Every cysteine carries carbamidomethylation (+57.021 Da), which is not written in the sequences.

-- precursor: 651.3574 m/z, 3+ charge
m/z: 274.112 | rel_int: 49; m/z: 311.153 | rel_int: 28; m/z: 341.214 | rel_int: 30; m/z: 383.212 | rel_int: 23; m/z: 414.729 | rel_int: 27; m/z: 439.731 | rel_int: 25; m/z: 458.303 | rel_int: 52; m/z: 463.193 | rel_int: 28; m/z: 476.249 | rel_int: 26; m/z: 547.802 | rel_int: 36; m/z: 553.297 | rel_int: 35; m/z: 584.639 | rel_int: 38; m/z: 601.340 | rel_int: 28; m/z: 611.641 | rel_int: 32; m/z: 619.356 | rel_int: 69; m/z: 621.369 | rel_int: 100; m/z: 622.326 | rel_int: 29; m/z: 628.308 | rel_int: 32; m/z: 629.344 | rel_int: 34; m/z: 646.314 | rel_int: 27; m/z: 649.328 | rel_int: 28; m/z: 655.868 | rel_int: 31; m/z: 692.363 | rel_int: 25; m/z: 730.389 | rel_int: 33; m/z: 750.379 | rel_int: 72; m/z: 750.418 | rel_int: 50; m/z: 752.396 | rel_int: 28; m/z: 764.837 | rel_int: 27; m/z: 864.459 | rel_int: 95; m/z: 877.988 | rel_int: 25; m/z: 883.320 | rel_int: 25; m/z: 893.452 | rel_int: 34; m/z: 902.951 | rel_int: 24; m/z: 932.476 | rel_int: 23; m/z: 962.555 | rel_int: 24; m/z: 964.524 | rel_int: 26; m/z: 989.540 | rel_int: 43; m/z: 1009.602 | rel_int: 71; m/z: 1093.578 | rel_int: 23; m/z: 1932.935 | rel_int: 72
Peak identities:
458.303	y4
621.369	y5
750.418	y6
864.459	y7
619.356	b6
989.540	b9
601.340	b6-H2O
730.389	b7-H2O
Best hit: VHPALTEQLVNEYGILR
Certainty: very likely
Other possibilities: -
Precursor mass error: -1.2 ppm
Matched intensity: 31%
Cleavages seen: 6 of 16
Protein match: Speriolin (Spatc1, Q148B6)
Protein positions: 409-425
Neutral mass: 1951.050 Da
Order not shown by the fragments: V1-T6, E7-L9, G14-R17

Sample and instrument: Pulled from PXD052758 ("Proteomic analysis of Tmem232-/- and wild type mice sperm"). The sample material stems from Mus musculus. Recorded for this sample: material: sperm from caudal epididymis; time: 8 weeks old; multiplexed genotypes: Tmem232 knockout and wild type. Digest: trypsin. The measurements were made on timsTOF Pro. Peaks come from MaxQuant's processed lists, in which most multiply charged fragments are given as 1+.